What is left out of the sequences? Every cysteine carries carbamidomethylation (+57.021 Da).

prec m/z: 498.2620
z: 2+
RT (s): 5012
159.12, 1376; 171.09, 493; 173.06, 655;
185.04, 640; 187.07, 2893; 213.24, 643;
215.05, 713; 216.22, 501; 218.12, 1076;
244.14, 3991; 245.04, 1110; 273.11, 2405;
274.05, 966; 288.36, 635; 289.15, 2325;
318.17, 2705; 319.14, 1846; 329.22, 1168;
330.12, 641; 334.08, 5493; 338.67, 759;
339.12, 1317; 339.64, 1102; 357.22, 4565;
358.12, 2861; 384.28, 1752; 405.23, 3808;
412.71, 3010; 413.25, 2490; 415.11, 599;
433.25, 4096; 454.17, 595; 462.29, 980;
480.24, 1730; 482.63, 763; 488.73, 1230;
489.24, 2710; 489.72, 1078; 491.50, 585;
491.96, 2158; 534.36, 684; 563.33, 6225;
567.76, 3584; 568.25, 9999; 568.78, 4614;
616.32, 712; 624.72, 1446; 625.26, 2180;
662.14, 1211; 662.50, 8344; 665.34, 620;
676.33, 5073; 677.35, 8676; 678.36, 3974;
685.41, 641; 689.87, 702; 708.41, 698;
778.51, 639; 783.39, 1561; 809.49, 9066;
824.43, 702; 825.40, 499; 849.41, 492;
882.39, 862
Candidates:
- DAFVTMLAK - confident
Molecular formula: C45H74N10O13S; Theoretical neutral mass: 994.5158 Da; Precursor mass error: -6.3 ppm; Intensity explained: 34%; Residues the ladder does not order: D1-A2
Explained peaks: y2 at 218.12; y4 at 462.29; y5 at 563.33; y6 at 662.50; y7 at 809.49; y7++ at 405.23; b2 at 187.07; b3 at 334.08; b4 at 433.25; b5 at 534.36; b6 at 665.34; b7 at 778.51; b8 at 849.41; a2 at 159.12; precursor-H2O++ at 489.24

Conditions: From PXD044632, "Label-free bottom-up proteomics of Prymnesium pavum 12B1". The sample was prepared from Prymnesium parvum. Sample details: strain: 12B1; material: lyophilized cell pellet; extract: tryptic peptides (urea/SDS lysate). The proteins underwent trypsin digestion. Mass spectrometer Orbitrap Fusion, fragmentation CID. Fragments were measured at unit resolution, so match them within 0.5 m/z.